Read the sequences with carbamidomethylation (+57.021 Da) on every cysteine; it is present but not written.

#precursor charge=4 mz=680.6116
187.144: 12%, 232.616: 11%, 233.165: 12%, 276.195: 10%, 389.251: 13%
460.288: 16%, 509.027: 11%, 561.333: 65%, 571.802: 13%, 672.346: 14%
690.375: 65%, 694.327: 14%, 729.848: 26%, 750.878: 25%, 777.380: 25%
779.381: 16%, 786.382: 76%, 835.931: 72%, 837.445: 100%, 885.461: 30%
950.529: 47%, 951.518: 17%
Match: VKEDEDDKTVLDLAVVLFETATLR
Confidence: 90%
Calculated monoisotopic mass: 2718.4327 Da | Error: -5.7 ppm | Intensity explained: 80% | Bonds covered: 10 of 23 | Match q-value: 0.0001 | Protein match: Endoplasmin (Hsp90b1, G3HQM6) | Residues: 701-724 | Order not shown by the fragments: V1-D12, T22-R24
Identified fragments:
389.251 → y3 +TLR
460.288 → y4 +A
561.333 → y5 +T
690.375 → y6 +E
837.445 → y7 +F
950.529 → y8 +L
694.327 → b12 2+
750.878 → b13 2+ +L
786.382 → b14 2+ +A
835.931 → b15 2+ +V
885.461 → b16 2+ +V
777.380 → b14-H2O 2+

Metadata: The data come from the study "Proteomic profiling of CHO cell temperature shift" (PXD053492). Organism(s): Cricetulus griseus. Sample details: strain: CHO-K1 (monoclonal antibody producing); material: cells; medium: SFM-II; treatment: 37 °C (no shift). Enzyme used for proteolysis: trypsin. Acquired on Orbitrap Eclipse with HCD.